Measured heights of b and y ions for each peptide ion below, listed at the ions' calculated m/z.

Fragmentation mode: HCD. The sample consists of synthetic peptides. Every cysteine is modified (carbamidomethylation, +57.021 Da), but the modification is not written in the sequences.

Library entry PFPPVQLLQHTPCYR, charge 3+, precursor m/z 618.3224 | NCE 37
175.119: 11 <y1>
245.128: 27 <b2>
298.136: 7 <y4++>
338.182: 2 <y2>
417.190: 6 <y6++>
498.213: 7 <y3>
537.761: 2 <y8++>
595.266: 100 <y4>
658.332: 6 <y10++>
696.313: 34 <y5>
707.867: 6 <y11++>
756.393: 27 <y12++>
804.919: 52 <y13++>
833.372: 43 <y6>
961.431: 33 <y7>
1074.515: 26 <y8>
1187.599: 20 <y9>
1315.658: 14 <y10>
1414.726: 6 <y11>
1511.779: 9 <y12>

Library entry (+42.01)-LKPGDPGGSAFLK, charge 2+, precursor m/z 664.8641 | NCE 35
147.113: 14 <y1>
260.197: 10 <y2>
284.197: 2 <b2>
381.250: 4 <b3>
388.719: 3 <y8++>
407.265: 9 <y3>
478.302: 6 <y4>
523.269: 9 <y11++>
553.298: 8 <b5>
565.334: 4 <y5>
587.317: 10 <y12++>
622.356: 4 <y6>
679.377: 5 <y7>
776.430: 100 <y8>
851.426: 1 <b9>
891.457: 4 <y9>
922.463: 3 <b10>
948.479: 7 <y10>
1045.531: 51 <y11>
1069.531: 2 <b11>

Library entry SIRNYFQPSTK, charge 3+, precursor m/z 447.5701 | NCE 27
147.113: 24 <y1>
201.123: 6 <b2>
216.626: 15 <y4++>
248.160: 18 <y2>
317.669: 4 <b5++>
335.193: 9 <y3>
391.203: 5 <b6++>
432.245: 100 <y4>
455.233: 4 <b7++>
471.267: 15 <b4>
547.275: 4 <b9++>
560.304: 12 <y5>
570.793: 13 <y9++>
634.331: 60 <b5>
707.372: 7 <y6>
781.399: 41 <b6>
909.458: 7 <b7>

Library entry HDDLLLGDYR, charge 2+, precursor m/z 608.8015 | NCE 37
175.119: 12 <y1>
253.093: 30 <b2>
338.182: 100 <y2>
368.120: 25 <b3>
453.209: 9 <y3>
481.204: 17 <b4>
510.231: 5 <y4>
594.288: 10 <b5>
623.315: 10 <y5>
707.372: 2 <b6>
736.399: 11 <y6>
849.483: 18 <y7>
879.421: 3 <b8>
964.510: 18 <y8>
1079.537: 26 <y9>

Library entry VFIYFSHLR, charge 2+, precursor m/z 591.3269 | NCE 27
175.119: 4 <y1>
247.144: 75 <b2>
288.203: 4 <y2>
330.185: 2 <y5++>
360.228: 19 <b3>
411.716: 13 <y6++>
425.262: 6 <y3>
468.259: 45 <y7++>
512.294: 24 <y4>
523.292: 3 <b4>
541.793: 28 <y8++>
659.362: 50 <y5>
822.426: 100 <y6>
935.510: 74 <y7>
1007.535: 2 <b8>
1082.578: 8 <y8>

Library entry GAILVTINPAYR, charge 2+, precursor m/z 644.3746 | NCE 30
175.119: 5 <y1>
242.150: 67 <b3>
338.182: 2 <y2>
355.234: 20 <b4>
454.302: 7 <b5>
467.261: 1 <y8++>
506.272: 17 <y4>
555.350: 2 <b6>
620.315: 28 <y5>
733.399: 25 <y6>
834.447: 100 <y7>
933.515: 53 <y8>
1046.599: 9 <y9>

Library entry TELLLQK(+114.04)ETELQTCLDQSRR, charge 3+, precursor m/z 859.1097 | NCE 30
175.119: 5 <y1>
231.098: 48 <b2>
273.659: 7 <y4++>
344.182: 54 <b3>
457.266: 17 <b4>
518.254: 5 <y8++>
546.311: 10 <y4>
570.350: 5 <b5>
582.283: 2 <y9++>
638.825: 6 <y10++>
703.346: 4 <y11++>
753.870: 15 <y12++>
818.391: 27 <y13++>
821.438: 7 <b13++>
939.460: 59 <y14++>
1003.490: 77 <y15++>
1060.032: 100 <y16++>
1116.574: 43 <y17++>
1173.116: 23 <y18++>

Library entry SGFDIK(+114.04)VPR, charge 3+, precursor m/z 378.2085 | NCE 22
136.589: 4 <y2++>
145.061: 18 <b2>
175.119: 8 <y1>
186.124: 2 <y3++>
272.172: 100 <y2>
292.129: 9 <b3>
307.193: 29 <y4++>
363.735: 32 <y5++>
371.240: 69 <y3>
381.693: 4 <b6++>
407.156: 33 <b4>
421.248: 11 <y6++>
494.782: 31 <y7++>
520.240: 16 <b5>
523.293: 11 <y8++>
613.378: 29 <y4>
726.462: 6 <y5>
762.378: 15 <b6>
841.489: 8 <y6>